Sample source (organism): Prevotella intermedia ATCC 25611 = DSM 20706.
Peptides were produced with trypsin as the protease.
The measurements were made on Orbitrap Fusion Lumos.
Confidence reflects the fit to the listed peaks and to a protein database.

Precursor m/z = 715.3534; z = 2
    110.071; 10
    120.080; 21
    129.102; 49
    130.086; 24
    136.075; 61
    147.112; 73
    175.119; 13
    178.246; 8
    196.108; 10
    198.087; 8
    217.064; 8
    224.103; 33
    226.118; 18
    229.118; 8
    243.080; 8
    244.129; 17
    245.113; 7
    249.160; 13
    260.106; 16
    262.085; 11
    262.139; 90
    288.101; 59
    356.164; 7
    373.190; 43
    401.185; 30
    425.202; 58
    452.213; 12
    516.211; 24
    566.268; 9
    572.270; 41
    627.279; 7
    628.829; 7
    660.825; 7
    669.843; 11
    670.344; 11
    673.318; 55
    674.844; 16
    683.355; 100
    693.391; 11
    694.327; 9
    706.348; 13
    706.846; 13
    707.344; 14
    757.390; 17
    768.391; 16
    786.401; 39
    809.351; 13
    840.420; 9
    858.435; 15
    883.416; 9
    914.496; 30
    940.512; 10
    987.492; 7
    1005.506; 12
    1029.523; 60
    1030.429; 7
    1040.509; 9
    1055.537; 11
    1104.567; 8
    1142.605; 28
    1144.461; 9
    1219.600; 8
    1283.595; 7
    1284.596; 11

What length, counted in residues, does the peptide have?
Residues: 11.

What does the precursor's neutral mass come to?
With 1.00728 as the proton mass, (m/z − 1.00728) × 2 = 1428.692 Da.

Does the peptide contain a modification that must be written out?
Yes. Mods: an acetaldehyde adduct on the N-terminus and oxidation on M1.

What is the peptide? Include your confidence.
[+26.0157]-M[+15.9949]NIDKLTFYDK - 90%

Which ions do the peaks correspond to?
120.08: immonium F; 129.10: y1-H2O; 130.09: y1-NH3; 136.08: immonium Y; 147.11: y1; 224.10: b2-CH4SO; 229.12: internal ID; 244.13: y2-H2O; 245.11: y2-NH3; 260.11: a2; 262.14: y2; 288.10: b2; 373.19: a3; 401.19: b3; 425.20: y3; 452.21: b4-CH4SO; 516.21: b4; 572.27: y4; 627.28: b5-NH3; 628.83: y10^2; 673.32: y5; 683.36: parent-CH4SO^2; 693.39: b6-CH4SO; 706.35: parent-H2O^2; 706.85: parent-NH3^2; 707.34: parent-NH3^2 13C; 757.39: b6; 768.39: y6-H2O; 786.40: y6; 840.42: b7-H2O; 858.44: b7; 914.50: y7; 987.49: b8-H2O; 1005.51: b8; 1029.52: y8; 1104.57: b9-CH4SO; 1142.61: y9; 1219.60: b10-CH4SO; 1283.60: b10; 1284.60: b10 13C

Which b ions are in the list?
b2, b3, b4, b6, b7, b8 and b10.

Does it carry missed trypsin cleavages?
Missed after K5; count 1.

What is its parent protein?
Peptidase M6 (CUB97_03000, A0A2M8M7Z6), residues 502 to 512; number of other genes with the same peptide: 13.